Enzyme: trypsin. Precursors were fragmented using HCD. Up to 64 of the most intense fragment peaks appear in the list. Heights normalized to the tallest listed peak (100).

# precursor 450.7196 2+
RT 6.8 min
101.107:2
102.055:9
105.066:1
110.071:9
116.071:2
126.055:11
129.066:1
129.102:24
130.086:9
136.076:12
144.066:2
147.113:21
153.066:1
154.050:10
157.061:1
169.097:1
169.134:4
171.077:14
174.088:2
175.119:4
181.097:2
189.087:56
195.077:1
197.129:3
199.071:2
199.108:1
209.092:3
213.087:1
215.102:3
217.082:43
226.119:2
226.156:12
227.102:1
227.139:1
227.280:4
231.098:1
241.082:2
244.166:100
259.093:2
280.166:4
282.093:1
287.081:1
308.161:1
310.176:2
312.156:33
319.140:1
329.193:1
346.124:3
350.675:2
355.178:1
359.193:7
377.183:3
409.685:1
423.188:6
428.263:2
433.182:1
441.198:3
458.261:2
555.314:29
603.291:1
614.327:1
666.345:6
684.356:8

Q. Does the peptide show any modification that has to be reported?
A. No, none.

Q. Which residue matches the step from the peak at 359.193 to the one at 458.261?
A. gap=99.068; residue=valine (V); residue mass=99.068

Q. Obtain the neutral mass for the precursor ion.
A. The value is 899.425 Da, the product of (m/z − 1.00728) and 2.

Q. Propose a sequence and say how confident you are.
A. {"SEEPVDPK": 0.99}

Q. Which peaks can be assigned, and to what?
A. y2 244.166, a2 189.087, b2 217.082, internal PVD 312.156, y5 555.314, y1-H2O 129.102, y1 147.113, y2-H2O 226.156, immonium E 102.055, y1-NH3 130.086, y6 684.356, y3 359.193, y6-H2O 666.345, internal PV-CO 169.134, b3 346.124, internal EP-H2O 209.092, internal EPVD 441.198, internal VD 215.102, internal PV 197.129, y4 458.261, internal EE-H2O 241.082, internal EE 259.093, immonium K 101.107, b2-H2O 199.071, y2-NH3 227.139, internal DP 213.087, internal EP-CO 199.108, internal EP 227.102, internal EE-CO 231.098